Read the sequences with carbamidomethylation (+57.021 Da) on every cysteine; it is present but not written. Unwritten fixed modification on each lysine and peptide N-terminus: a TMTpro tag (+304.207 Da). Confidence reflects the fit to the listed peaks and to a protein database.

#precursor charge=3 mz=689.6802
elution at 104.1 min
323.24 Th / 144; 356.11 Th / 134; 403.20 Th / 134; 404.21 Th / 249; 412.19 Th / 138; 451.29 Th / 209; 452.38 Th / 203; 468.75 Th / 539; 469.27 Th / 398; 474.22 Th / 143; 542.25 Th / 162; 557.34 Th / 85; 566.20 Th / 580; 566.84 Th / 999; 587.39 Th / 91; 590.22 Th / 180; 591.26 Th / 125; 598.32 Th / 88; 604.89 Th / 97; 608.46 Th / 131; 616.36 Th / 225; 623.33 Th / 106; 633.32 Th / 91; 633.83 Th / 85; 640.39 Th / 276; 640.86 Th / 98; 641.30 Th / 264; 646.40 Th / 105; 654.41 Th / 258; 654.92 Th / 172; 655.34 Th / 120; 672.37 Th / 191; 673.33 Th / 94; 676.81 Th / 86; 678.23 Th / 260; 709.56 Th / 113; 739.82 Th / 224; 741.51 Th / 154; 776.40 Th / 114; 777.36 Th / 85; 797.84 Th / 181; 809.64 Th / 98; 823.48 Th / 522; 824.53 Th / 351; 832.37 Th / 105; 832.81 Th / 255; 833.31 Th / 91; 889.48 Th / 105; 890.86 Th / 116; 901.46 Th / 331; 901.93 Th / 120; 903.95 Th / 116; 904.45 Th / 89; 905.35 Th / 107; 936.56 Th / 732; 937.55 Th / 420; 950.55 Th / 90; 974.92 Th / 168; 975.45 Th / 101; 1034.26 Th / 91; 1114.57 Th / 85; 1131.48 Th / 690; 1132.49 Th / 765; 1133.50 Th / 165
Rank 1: VGFTNLPEEWWHFT (firm)
Modifications: only the fixed ones; Precursor error: -1.7 ppm; Share of listed intensity explained: 37%; Bonds covered: 8 of 13; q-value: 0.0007; Precursor neutral mass: 2066.019 Da; Order taken from the database: V1-F3, T4-N5, P7-E8, F13-T14
Peak labels: 404.21 -> y3+ | 590.22 -> y4+ | 776.40 -> y5+ | 905.35 -> y6+ | 1131.48 -> y8+ | 566.20 -> y8++ | 608.46 -> b3+ | 823.48 -> b5+ | 936.56 -> b6+ | 468.75 -> b6++ | 646.40 -> b9++ | 901.46 -> b12++ | 832.37 -> y13++ or b11++ | 824.53 -> b5+ M+1 | 937.55 -> b6+ M+1

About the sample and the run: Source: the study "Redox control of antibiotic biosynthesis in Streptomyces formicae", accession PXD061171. The analysed material came from Streptomyces formicae. Recorded for this sample: material: whole-cell biomass; medium: SFM agar; time: 5 days growth. Protein cleavage by trypsin. Instrument used: Orbitrap Eclipse. Fragmentation used: CID. Fragments were measured at unit resolution, so match them within 0.5 m/z.